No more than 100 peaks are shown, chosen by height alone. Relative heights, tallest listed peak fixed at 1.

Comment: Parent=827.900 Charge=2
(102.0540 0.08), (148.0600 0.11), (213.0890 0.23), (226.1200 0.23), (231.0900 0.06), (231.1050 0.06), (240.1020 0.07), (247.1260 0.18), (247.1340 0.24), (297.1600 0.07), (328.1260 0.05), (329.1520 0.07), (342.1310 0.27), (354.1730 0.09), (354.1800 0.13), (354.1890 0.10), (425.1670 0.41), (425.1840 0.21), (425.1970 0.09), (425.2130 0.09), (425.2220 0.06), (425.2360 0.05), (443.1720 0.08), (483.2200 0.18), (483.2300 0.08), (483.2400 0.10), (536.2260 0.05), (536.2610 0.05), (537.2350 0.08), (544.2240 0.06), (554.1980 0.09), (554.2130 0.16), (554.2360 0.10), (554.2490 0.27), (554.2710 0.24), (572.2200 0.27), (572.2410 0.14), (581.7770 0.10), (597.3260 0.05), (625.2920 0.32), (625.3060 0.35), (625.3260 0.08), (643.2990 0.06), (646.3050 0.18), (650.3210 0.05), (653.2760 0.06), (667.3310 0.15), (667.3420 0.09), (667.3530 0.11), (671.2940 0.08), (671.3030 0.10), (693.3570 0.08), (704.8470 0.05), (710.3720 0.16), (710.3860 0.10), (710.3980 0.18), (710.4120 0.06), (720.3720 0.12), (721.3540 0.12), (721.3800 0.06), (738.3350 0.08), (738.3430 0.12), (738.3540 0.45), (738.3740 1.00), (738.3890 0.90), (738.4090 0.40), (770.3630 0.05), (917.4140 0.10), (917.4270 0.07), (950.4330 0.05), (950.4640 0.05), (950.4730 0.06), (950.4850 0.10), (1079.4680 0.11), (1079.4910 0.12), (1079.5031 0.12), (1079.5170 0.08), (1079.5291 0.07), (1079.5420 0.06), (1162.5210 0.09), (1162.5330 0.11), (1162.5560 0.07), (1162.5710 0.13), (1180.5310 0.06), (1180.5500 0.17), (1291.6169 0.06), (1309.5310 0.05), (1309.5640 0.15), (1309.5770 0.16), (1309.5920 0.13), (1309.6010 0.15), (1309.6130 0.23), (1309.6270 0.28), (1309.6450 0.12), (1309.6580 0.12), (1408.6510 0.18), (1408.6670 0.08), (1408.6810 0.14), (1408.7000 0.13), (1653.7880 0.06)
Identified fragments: 148.0600 y1 +E | 247.1260 y2 +V | 917.4140 y8 | 297.1600 b3 +APQ | 425.2130 b4 +Q | 554.2490 b5 +E | 625.2920 b6 +A | 738.3740 b7 +L | 950.4640 b9 +PD | 1079.5031 b10 +E | 1180.5500 b11 +T | 1309.5920 b12 +E | 1408.6670 b13 +V | 536.2610 b5-H2O | 537.2350 b5-NH3 | 720.3720 b7-H2O | 721.3540 b7-NH3 | 1162.5330 b11-H2O | 710.3860 a7 | 342.1310 internal-PDE | 354.1800 internal-PQQ | 443.1720 internal-PDET | 483.2200 internal-PQQE | 572.2200 internal-PDETE | 667.3420 internal-PQQEAL | 671.2940 internal-PDETEV | 102.0540 E immonium | 721.3800 b7-H2O M+1
Interpretation: APQQEALPDETEVVE
Probability correct: 0.99
PTMs: none
Calculated monoisotopic mass: 1653.7734 Da
Explained intensity: 32%
From protein: SPARC (SPARC, P09486)
Taxon: Homo sapiens
Order not shown by the fragments: A1-Q3, P8-D9

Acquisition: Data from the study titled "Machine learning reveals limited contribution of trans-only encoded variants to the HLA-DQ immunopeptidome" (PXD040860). Sample origin: Homo sapiens. Experimental condition: run type: fraction series; strain: IHW09063; material: HLA-homozygous B lymphoblastoid cells; medium: RPMI with 15% fetal bovine serum and sodium pyruvate; extract: HLA-DQ-bound peptides (SPVL3 antibody affinity eluate); fraction: RP-HPLC fraction 19. No protease was added before measurement. The experiment used TripleTOF 5600 as its mass spectrometer.